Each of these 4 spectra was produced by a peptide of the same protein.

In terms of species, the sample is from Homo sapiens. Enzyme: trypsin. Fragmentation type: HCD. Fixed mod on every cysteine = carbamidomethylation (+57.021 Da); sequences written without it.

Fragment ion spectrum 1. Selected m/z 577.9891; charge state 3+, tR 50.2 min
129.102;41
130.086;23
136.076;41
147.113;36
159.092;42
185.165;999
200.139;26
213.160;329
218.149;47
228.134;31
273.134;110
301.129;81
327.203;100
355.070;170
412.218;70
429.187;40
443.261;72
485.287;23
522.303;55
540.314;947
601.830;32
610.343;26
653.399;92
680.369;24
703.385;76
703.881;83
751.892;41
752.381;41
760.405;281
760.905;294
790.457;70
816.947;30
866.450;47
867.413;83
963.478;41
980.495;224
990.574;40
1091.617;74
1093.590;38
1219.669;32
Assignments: 147.113 = y1 | 218.149 = y2 | 443.261 = y4 | 540.314 = y5 | 653.399 = y6 | 790.457 = y7 | 990.574 = y9 | 1091.617 = y10 | 1219.669 = y11 | 610.343 = y11(2+) | 703.385 = y12(2+) | 760.405 = y13(2+) | 816.947 = y14(2+) | 213.160 = b2 | 327.203 = b3 | 129.102 = y1-H2O | 130.086 = y1-NH3 | 200.139 = y2-H2O | 601.830 = y11-NH3(2+) | 751.892 = y13-NH3(2+) | 185.165 = a2 | 228.134 = internal IN | 273.134 = internal NW-CO | 301.129 = internal NW | 429.187 = internal NWQ | 159.092 = imm. W | 703.881 = y12(2+)+i | 760.905 = y13(2+)+i
Top candidate: VINWQTSLHIPPQAK (99%)

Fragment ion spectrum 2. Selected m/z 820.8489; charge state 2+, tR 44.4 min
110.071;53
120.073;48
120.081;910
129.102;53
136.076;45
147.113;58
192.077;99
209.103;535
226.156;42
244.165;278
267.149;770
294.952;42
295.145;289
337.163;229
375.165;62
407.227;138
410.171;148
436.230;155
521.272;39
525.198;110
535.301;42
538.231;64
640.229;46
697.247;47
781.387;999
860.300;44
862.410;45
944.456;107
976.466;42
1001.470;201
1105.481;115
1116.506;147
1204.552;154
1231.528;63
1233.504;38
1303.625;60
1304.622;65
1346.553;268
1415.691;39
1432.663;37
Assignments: 147.113 = y1 | 244.165 = y2 | 407.227 = y3 | 521.272 = y4 | 781.387 = y6 | 944.456 = y7 | 1001.470 = y8 | 1116.506 = y9 | 1231.528 = y10 | 1346.553 = y11 | 295.145 = b2 | 410.171 = b3 | 525.198 = b4 | 640.229 = b5 | 697.247 = b6 | 129.102 = y1-H2O | 226.156 = y2-H2O | 267.149 = a2 | 375.165 = internal PYN | 538.231 = internal YPYN | 120.081 = imm. F | 136.076 = imm. Y
Top candidate: FFDDN(+0.98)GYPYNYPK (99%)

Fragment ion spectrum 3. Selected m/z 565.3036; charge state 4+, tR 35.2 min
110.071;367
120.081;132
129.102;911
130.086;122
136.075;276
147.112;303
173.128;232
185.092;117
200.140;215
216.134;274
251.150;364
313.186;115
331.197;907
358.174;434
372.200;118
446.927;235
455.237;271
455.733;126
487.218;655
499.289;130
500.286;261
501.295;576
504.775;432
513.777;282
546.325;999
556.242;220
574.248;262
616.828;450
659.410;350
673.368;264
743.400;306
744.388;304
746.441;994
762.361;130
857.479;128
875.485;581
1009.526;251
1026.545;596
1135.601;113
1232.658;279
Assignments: 147.112 = y1 | 331.197 = y3 | 546.325 = y5 | 659.410 = y6 | 746.441 = y7 | 875.485 = y8 | 1135.601 = y10 | 1232.658 = y11 | 616.828 = y11(2+) | 251.150 = b2 | 501.295 = b4 | 743.400 = b6 | 372.200 = b6(2+) | 1026.545 = b9 | 513.777 = b9(2+) | 129.102 = y1-H2O | 130.086 = y1-NH3 | 216.134 = y2-H2O | 313.186 = y3-H2O | 857.479 = y8-H2O | 455.237 = b8-H2O(2+) | 455.733 = b8-NH3(2+) | 1009.526 = b9-NH3 | 504.775 = b9-H2O(2+) | 185.092 = internal PS | 358.174 = internal PPY | 487.218 = internal PPYE | 574.248 = internal PPYES | 110.071 = imm. H | 136.075 = imm. Y
Top candidate: HLLHQNPSVPPYESISKPSK (99%)

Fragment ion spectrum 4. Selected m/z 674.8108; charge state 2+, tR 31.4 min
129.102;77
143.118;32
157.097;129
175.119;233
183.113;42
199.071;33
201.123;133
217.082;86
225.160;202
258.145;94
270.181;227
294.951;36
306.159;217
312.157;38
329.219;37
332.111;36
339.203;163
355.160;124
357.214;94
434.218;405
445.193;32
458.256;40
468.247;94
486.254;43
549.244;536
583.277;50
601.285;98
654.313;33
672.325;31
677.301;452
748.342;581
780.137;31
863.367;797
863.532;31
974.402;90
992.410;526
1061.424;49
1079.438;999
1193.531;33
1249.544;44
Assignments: 175.119 = y1 | 306.159 = y2 | 434.218 = y3 | 549.244 = y4 | 677.301 = y5 | 748.342 = y6 | 863.367 = y7 | 992.410 = y8 | 1079.438 = y9 | 1249.544 = y11 | 157.097 = b2 | 270.181 = b3 | 357.214 = b4 | 486.254 = b5 | 601.285 = b6 | 672.325 = b7 | 974.402 = y8-H2O | 1061.424 = y9-H2O | 339.203 = b4-H2O | 468.247 = b5-H2O | 583.277 = b6-H2O | 654.313 = b7-H2O | 129.102 = a2 | 329.219 = a4 | 183.113 = internal LS-H2O | 199.071 = internal SQ(+0.98)-H2O | 201.123 = internal LS | 217.082 = internal SQ(+0.98) | 258.145 = internal GLS | 332.111 = internal SQ(+0.98)D | 445.193 = internal LSQ(+0.98)D
Top candidate: VGLSQ(+0.98)DAQDQMR (99%)

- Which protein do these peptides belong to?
  Serine/threonine-protein kinase LATS1 (LATS1, O95835).

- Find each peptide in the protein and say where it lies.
  HLLHQNPSVPPYESISKPSK (562-581), VGLSQDAQDQMR (671-682), VINWQTSLHIPPQAK (962-976), FFDDNGYPYNYPK (1083-1095).

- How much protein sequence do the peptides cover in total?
  60 of 1130 residues covered (5%).